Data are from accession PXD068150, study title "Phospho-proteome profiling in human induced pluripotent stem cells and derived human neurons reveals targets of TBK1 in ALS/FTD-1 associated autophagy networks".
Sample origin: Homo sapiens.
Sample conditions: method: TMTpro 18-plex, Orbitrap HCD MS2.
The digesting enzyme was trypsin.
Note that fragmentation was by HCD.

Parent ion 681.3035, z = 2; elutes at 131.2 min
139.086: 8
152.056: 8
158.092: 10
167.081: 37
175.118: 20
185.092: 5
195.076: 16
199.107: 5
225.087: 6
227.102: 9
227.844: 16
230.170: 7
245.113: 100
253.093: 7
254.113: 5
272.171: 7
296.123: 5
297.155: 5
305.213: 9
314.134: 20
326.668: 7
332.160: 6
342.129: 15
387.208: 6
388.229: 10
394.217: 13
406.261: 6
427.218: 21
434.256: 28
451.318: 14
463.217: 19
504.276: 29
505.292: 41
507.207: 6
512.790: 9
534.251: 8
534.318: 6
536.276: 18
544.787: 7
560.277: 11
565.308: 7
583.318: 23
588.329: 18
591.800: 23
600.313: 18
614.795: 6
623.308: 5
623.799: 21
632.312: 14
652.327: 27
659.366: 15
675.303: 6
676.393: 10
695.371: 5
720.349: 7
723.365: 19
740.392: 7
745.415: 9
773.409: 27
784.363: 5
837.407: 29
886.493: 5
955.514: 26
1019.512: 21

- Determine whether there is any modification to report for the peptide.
  Yes, it is modified: a TMTpro tag on the N-terminus, oxidation on M3 and phosphorylation on S7.

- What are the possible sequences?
  [+304.2071]-EAM[+15.9949]ANLS[+79.9663]PE (99%)

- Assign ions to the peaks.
  227.102 y2-H2O
245.113 y2
305.213 whole tag
314.134 y3-H3PO4
406.261 a1
427.218 y4-H3PO4
434.256 b1
505.292 b2
588.329 b3-CH4SO
632.312 parent-H3PO4++
652.327 b3
659.366 b4-CH4SO
695.371 a4
723.365 b4
773.409 b5-CH4SO
837.407 b5
886.493 b6-CH4SO
1019.512 b7-H3PO4

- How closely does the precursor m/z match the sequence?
  By calculation the m/z is 681.3026, which means an error of +1.3 ppm.

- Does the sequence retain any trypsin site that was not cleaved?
  Count: 0.

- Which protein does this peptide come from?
  Non-lysosomal glucosylceramidase (GBA2, Q9HCG7), residues 919 to 927.